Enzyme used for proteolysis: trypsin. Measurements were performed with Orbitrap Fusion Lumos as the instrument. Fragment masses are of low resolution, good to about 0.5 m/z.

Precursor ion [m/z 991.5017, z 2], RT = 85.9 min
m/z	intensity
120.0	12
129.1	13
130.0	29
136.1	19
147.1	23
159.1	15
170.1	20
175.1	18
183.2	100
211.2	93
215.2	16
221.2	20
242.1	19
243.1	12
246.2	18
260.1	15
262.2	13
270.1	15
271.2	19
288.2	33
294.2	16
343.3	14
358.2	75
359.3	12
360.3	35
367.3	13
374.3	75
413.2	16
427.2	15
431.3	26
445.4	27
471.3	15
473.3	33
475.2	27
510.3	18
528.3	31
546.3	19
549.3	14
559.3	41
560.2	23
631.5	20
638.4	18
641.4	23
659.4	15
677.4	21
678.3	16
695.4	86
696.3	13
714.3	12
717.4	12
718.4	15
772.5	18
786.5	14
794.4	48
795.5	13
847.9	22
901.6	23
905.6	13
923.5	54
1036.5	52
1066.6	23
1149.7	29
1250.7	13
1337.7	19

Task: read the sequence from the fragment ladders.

From precursor m/z 991.5017 and charge 2+, the neutral mass comes to 1980.989 Da.

Starting from water plus a proton (19.018), the y series reads from the C-terminus:
y1 147.1: +128.1 = K/Q
y2 246.2: +99.1 = V
y3 360.3: +114.1 = N
y4 475.2: +114.9 = D
y5 638.4: +163.2 = Y
y6 695.4: +57.0 = G
y7 794.4: +99.0 = V
y8 923.5: +129.1 = E
y9 1036.5: +113.0 = L/I
y10 1149.7: +113.2 = L/I
y11 1250.7: +101.0 = T
y12 1337.7: +87.0 = S
Whole peptide (MH+) minus the last y ion: 644.3 = a gap (residues unknown)

Putting the steps together: <gap 644.3>STLLEVGYDNV(K/Q). This is not a full sequence. Any L could be I.

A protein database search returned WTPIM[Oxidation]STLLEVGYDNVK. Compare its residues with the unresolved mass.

644.3 = WTPIM[Oxidation] (calculated 644.299)
The whole peptide comes to 1980.987 Da, against 1980.989 measured.

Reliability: 0.99
Interpreted peaks: 147.1 [y1], 246.2 [y2], 360.3 [y3], 475.2 [y4], 638.4 [y5], 695.4 [y6], 794.4 [y7], 923.5 [y8], 1036.5 [y9], 1149.7 [y10], 1250.7 [y11], 1337.7 [y12], 847.9 [y15²⁺], 288.2 [b2], 129.1 [y1-H2O], 343.3 [y3-NH3], 677.4 [y6-H2O], 270.1 [b2-H2O], 367.3 [b3-H2O], 714.3 [b6-H2O], 260.1 [a2], 136.1 [immonium Y], 696.3 [y6 M+1], 795.5 [y7 M+1]